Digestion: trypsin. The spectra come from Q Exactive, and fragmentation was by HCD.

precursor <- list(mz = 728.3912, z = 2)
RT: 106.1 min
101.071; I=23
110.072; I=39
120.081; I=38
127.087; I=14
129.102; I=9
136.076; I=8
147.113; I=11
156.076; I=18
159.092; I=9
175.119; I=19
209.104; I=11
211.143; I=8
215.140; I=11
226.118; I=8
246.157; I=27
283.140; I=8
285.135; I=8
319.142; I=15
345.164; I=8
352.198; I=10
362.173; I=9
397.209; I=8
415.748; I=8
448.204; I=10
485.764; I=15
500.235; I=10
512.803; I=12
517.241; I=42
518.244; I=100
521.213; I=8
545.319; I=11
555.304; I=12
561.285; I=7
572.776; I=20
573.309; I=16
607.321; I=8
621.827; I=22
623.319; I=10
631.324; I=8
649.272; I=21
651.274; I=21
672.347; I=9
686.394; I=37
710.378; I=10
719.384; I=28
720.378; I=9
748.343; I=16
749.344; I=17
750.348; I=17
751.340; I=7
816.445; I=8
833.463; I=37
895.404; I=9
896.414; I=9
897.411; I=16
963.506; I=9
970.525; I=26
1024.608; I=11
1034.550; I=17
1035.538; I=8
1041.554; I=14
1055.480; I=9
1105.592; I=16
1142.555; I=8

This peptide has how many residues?
15 residues in total.

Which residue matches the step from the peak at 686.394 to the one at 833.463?
The gap amounts to 147.069; the matching residue is phenylalanine (F) at residue mass 147.068.

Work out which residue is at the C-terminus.
That is arginine (R).

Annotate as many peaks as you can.
175.119 y1 +R, 686.394 y8, 833.463 y9 +F, 970.525 y10 +H, 485.764 y10^2, 1041.554 y11 +A, 607.321 y13^2 +TA, 623.319 b6, 1055.480 b12, 816.445 y9-17, 397.209 b4-18, 215.140 a2, 719.384 p-18^2, 319.142 internal FGGG, 110.072 imm. H, 120.081 imm. F

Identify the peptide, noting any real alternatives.
ELTAAHFGGGGGLLR (99%)